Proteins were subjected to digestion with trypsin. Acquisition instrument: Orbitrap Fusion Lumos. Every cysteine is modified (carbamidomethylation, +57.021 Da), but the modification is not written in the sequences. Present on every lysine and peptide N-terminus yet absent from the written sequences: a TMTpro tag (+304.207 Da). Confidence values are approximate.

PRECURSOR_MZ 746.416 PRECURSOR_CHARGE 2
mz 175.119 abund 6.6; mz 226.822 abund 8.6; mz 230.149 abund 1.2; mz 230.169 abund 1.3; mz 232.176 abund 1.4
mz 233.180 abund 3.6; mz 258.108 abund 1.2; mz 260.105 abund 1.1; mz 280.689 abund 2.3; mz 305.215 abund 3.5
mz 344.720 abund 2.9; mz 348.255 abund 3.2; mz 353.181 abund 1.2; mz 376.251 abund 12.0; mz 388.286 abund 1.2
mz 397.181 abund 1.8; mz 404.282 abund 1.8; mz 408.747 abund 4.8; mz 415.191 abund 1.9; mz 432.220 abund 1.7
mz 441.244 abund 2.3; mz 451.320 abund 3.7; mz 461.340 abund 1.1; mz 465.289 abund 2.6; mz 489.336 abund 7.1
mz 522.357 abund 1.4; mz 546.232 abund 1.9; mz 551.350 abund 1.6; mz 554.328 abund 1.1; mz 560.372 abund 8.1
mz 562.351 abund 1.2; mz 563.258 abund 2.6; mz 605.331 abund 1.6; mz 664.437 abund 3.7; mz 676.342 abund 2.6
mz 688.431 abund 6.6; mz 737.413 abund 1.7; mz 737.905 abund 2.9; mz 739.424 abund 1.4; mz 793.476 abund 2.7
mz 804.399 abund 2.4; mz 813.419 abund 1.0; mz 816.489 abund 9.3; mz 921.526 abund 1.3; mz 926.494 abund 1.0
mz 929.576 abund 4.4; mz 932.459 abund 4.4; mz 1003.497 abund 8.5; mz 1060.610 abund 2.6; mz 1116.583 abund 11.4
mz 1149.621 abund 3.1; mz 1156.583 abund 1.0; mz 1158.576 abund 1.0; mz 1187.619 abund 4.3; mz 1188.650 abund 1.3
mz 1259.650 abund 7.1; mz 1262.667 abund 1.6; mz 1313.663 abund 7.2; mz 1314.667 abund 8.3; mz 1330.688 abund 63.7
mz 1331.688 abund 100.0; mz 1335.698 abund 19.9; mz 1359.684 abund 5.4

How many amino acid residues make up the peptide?
Residue count: 10.

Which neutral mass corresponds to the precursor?
It is 1490.817 Da, since (m/z − 1.00728) × 2 gives that value.

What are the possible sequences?
ALAQQLMQER
How sure: 99%
Lower-ranked matches: none found

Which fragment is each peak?
- y1+, 175.119
- whole tag, 305.215
- a1+, 348.255
- b1+, 376.251
- y3-NH3+, 415.191
- y3+, 432.220
- int(LAQQ), 441.244
- a2+, 461.340
- b2+, 489.336
- y4-NH3+, 546.232
- b3+, 560.372
- y4+, 563.258
- y5+, 676.342
- b4+, 688.431
- precursor-H2O++, 737.413
- precursor-NH3++, 737.905
- y6+, 804.399
- b5+, 816.489
- b6+, 929.576
- y7+, 932.459
- y8+, 1003.497
- b7+, 1060.610
- y9+, 1116.583

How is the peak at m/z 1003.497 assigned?
Ion: y8+. m/z: 1003.497. Corresponds to the last 8 residues (AQQLMQER), charge 1+.

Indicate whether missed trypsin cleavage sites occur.
The peptide contains none.